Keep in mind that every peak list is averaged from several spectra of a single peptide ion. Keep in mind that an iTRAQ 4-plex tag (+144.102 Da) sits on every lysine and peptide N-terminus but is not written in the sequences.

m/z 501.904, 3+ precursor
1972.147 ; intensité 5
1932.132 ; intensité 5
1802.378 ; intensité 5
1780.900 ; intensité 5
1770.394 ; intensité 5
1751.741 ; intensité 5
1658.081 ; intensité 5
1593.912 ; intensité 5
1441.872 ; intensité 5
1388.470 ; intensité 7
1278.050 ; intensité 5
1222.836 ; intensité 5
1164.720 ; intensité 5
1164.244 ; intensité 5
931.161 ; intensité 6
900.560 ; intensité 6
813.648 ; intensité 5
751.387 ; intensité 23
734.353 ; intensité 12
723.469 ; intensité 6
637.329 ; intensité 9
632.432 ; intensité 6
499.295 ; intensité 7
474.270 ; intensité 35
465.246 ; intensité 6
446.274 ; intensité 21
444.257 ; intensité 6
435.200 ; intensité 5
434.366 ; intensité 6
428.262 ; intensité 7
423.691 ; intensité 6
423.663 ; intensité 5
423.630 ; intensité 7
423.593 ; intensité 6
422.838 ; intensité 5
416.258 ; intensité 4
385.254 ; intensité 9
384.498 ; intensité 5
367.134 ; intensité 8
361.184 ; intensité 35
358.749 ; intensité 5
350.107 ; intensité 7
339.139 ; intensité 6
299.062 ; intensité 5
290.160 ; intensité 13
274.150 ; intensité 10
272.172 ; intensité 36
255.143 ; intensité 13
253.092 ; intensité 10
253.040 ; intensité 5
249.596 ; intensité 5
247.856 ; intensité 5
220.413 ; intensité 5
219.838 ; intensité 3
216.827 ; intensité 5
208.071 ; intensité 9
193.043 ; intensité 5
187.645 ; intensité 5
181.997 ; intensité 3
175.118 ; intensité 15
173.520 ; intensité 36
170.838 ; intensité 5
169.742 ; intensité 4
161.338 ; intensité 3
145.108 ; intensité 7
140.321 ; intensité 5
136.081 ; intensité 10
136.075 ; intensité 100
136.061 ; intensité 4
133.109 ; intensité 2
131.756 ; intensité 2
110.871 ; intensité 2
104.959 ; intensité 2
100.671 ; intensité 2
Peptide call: ESLYSS[+79.9663]NNLPR (low, 60%); else ESLYS[+79.9663]SNNLPR (low, 40%)
Positional isomers that this scan does not fully resolve.
Fragment annotation under the best match: y1 175.118; y2 272.172; y3 385.254; y4 499.295; b1 274.150; b2 361.184; b3 474.270; b4 637.329; y2-17 255.143; a3 446.274; imm(Y) 136.075; whole tag 145.108

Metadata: The sample comes from Plasmodium falciparum. Method used for fragmentation: HCD.